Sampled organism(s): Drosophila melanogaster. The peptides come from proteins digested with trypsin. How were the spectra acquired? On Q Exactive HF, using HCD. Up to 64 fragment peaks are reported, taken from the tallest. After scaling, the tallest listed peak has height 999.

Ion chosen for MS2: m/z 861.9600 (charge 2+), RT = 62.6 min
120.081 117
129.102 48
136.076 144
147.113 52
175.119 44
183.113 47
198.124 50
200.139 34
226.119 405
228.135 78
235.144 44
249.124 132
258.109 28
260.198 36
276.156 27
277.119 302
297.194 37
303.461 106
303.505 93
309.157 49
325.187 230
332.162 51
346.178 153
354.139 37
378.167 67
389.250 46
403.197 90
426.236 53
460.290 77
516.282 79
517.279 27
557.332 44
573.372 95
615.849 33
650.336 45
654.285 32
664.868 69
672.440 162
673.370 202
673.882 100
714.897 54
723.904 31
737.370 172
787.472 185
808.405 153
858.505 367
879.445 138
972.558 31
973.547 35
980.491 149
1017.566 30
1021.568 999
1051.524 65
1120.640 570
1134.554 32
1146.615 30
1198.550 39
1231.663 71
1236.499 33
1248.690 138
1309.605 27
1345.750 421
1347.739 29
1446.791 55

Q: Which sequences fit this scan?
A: FETPQVYADVIATLR
Match probability: 99%
Other possibilities: none found

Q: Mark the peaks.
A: immonium F (120.081), immonium Y (136.076), y1 (175.119), int(PQ-CO) (198.124), int(QV-CO) (200.139), int(PQ) (226.119), int(QV) (228.135), a2 (249.124), b2 (277.119), int(PQV) (325.187), b3 (378.167), y3 (389.250), int(TPQV) (426.236), y4 (460.290), y5 (573.372), y11-H2O^2 (615.849), y12-NH3^2 (664.868), y6 (672.440), y12^2 (673.370), y13-H2O^2 (714.897), y13^2 (723.904), y7 (787.472), y8 (858.505), y9 (1021.568), y10 (1120.640), y11-NH3 (1231.663), y11 (1248.690), y12 (1345.750), y13 (1446.791)